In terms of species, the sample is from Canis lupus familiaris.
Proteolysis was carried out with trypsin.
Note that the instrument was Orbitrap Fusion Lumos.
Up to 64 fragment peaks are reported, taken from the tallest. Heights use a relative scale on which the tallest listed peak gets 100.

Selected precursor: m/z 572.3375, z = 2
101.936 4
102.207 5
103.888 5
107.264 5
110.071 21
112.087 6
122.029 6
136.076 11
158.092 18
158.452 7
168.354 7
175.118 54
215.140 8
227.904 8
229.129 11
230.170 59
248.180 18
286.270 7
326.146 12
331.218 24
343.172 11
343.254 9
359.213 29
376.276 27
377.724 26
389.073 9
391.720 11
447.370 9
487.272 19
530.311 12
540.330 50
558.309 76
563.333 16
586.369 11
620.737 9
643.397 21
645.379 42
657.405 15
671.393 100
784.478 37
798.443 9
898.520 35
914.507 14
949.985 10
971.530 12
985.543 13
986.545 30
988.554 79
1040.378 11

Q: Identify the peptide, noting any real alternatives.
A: [TMT6plex]-EQALLNAR
Estimated probability: 0.99

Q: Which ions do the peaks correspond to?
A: 175.118 -> y1; 586.369 -> y5; 657.405 -> y6; 359.213 -> b1; 487.272 -> b2; 558.309 -> b3; 671.393 -> b4; 784.478 -> b5; 898.520 -> b6; 158.092 -> y1-NH3; 229.129 -> y2-NH3; 343.172 -> y3-NH3; 331.218 -> a1; 530.311 -> a3; 643.397 -> a4; 563.333 -> precursor-H2O(2+); 112.087 -> imm R-NH3; 230.170 -> whole tag

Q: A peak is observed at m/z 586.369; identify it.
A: At m/z 586.369 the ion is y5, which denotes the last 5 residues (LLNAR), charge 1+.